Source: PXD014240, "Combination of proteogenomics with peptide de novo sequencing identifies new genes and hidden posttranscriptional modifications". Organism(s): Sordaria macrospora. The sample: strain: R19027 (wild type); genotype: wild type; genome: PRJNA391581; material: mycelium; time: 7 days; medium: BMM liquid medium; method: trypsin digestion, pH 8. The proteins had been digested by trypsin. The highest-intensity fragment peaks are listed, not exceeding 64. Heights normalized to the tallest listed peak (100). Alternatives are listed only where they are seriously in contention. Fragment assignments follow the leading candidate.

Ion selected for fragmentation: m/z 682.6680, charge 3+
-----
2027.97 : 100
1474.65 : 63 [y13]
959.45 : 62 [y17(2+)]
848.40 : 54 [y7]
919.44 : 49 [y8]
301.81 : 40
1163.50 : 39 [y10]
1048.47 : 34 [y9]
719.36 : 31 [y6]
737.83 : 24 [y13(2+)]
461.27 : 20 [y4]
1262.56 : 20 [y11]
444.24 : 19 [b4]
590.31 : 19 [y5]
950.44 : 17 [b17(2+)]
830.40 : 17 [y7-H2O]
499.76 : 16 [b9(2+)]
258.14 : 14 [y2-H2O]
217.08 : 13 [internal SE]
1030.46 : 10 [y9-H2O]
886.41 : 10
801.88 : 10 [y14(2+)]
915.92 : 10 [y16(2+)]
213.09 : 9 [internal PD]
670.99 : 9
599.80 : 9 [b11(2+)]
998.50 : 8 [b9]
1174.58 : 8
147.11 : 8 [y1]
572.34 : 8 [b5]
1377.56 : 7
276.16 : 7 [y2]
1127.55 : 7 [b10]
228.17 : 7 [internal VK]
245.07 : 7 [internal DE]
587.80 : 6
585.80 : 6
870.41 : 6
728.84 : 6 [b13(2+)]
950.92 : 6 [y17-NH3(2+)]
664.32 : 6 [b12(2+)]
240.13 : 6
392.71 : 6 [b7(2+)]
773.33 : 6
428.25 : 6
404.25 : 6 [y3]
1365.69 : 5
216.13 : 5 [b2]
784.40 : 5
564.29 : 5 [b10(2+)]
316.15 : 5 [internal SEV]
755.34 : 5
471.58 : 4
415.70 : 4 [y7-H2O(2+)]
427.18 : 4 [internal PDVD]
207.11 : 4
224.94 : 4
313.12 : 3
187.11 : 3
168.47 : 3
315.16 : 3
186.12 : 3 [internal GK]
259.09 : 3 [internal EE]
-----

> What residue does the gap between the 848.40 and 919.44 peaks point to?
A residue mass of 71.04, that of alanine (A), matches the observed gap of 71.04.

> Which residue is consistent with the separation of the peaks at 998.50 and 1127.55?
Gap 129.05: glutamate (E), residue mass 129.04.

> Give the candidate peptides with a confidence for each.
KSEVKPDVDEAEEEGKEK
Match probability: 99%
Also possible: none found

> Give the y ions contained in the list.
y1, y2, y3, y4, y5, y6, y7, y8, y9, y10, y11, y13, y14, y16 and y17.

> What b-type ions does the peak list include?
b2, b4, b5, b7, b9, b10, b11, b12, b13 and b17.

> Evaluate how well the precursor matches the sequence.
The deviation from the calculated m/z of 682.6673 is +1.0 ppm.

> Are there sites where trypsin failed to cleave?
Missed sites: 2, after K1 and K16.